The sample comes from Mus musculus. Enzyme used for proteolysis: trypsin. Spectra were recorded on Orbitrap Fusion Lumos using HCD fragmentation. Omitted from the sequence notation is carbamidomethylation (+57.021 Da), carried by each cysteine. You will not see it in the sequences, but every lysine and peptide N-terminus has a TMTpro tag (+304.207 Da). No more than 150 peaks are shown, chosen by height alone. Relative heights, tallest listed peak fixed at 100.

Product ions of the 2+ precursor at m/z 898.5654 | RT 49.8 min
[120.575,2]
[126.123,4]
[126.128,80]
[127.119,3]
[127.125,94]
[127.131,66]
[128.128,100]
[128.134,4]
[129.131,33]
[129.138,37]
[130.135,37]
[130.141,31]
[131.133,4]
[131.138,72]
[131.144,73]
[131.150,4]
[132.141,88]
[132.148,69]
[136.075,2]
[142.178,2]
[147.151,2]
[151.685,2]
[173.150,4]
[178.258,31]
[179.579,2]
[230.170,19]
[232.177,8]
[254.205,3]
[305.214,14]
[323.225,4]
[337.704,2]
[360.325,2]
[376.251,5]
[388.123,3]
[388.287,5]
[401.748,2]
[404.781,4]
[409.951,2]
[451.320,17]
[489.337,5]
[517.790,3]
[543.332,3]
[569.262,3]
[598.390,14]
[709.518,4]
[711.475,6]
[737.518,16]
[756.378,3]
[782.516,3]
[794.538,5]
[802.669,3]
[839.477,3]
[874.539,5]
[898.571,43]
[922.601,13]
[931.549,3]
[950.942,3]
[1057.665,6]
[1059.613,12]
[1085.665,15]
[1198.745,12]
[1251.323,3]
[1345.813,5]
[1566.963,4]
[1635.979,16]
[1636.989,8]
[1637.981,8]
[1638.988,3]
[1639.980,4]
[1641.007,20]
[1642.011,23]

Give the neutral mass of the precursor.
Using (m/z − 1.00728) × 2, the mass is 1795.116 Da.

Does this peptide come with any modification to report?
No modification to report.

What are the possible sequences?
KGQYIFK [very high]

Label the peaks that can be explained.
{"451.320": "y1", "598.390": "y2", "711.475": "y3", "874.539": "y4", "1059.613": "y6", "737.518": "b1", "794.538": "b2", "922.601": "b3", "1085.665": "b4", "543.332": "b4^2", "1198.745": "b5", "1345.813": "b6", "709.518": "a1", "1057.665": "a4", "898.571": "precursor^2", "136.075": "immonium Y", "305.214": "whole tag", "126.123": "reporter", "126.128": "reporter", "127.119": "reporter", "127.125": "reporter", "127.131": "reporter", "128.128": "reporter", "128.134": "reporter", "129.131": "reporter", "129.138": "reporter", "130.135": "reporter", "130.141": "reporter", "131.133": "reporter", "131.138": "reporter", "131.144": "reporter", "131.150": "reporter", "132.141": "reporter", "132.148": "reporter"}

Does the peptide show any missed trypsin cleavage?
missed=1; after K1.

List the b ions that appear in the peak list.
b1, b2, b3, b4, b5 and b6.